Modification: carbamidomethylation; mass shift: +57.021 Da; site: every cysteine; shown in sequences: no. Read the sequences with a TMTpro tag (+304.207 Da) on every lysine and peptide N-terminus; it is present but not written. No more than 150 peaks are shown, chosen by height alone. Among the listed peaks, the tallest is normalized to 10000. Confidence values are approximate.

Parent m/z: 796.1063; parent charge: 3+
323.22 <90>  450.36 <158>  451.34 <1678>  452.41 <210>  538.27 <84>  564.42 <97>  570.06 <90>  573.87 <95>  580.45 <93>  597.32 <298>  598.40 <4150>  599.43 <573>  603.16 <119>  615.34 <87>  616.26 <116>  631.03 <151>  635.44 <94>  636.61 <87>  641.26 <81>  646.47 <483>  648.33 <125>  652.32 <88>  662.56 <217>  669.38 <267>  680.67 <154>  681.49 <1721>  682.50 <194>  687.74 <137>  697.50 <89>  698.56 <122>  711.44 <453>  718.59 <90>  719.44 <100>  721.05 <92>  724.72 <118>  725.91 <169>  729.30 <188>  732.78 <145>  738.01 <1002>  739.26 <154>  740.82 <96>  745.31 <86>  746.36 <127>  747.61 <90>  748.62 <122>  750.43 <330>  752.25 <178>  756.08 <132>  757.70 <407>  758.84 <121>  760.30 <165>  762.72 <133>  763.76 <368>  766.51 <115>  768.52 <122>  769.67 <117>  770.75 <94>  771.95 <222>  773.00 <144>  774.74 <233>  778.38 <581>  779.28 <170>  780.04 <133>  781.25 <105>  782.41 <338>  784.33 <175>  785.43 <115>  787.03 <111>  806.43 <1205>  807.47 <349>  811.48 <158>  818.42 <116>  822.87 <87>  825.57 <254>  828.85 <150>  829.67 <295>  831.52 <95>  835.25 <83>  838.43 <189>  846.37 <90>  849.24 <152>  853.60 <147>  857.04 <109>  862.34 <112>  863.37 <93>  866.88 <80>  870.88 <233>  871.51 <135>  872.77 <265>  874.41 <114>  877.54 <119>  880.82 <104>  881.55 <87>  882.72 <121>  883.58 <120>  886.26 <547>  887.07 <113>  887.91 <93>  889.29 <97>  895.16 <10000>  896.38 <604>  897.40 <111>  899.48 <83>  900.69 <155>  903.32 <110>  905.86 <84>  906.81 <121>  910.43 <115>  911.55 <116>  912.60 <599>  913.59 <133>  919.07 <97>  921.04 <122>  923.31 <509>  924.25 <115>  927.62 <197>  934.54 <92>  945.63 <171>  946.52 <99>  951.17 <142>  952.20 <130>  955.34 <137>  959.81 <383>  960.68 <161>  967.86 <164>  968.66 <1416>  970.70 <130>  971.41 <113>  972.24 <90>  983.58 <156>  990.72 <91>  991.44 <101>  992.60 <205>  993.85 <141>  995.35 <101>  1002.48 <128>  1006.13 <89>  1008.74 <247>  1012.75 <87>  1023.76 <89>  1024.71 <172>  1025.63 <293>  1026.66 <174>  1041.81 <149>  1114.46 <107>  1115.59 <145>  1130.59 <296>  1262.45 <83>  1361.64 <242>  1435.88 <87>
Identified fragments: b14^2 = 895.16; y2 = 598.40; b10^2 = 681.49; y1 = 451.34; b15^2 = 968.66; b4 = 806.43; b11^2 = 738.01; y5 = 912.60; y2 M+1 = 599.43; b3 = 646.47; y3 = 711.44; b13-H2O^2 = 829.67; y6 = 1025.63; y4 = 825.57; b10 = 1361.64; y13^2 = 870.88; y1 M+1 = 452.41; y6 M+1 = 1026.66; y5 M+1 = 913.59
Best candidate: NNLCPSGSNIISNLFK, probability 0.99
PTMs: only the fixed ones; Precursor mass error: -0.0 ppm; Bonds covered: 8 of 15; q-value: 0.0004; Protein: CD81 antigen (CD81, P60033); Order taken from the database: N1-L3, P5-I10

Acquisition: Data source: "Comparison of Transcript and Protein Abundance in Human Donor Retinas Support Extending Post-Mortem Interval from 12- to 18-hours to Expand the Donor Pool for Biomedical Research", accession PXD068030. Taxon: Homo sapiens. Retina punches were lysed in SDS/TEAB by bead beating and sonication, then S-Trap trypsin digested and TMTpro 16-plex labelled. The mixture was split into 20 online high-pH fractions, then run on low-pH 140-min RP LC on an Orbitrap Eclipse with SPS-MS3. The sample: material: retina (macular punch inferior to fovea); mixed in multiplex: post-mortem interval 12 h and 18 h, 7 donors; fraction: high pH fraction 34% acetonitrile. Cleavage enzyme: trypsin. The measurements used Orbitrap Eclipse as the mass spectrometer and CID for fragmentation. Fragment m/z values are accurate only to about 0.5.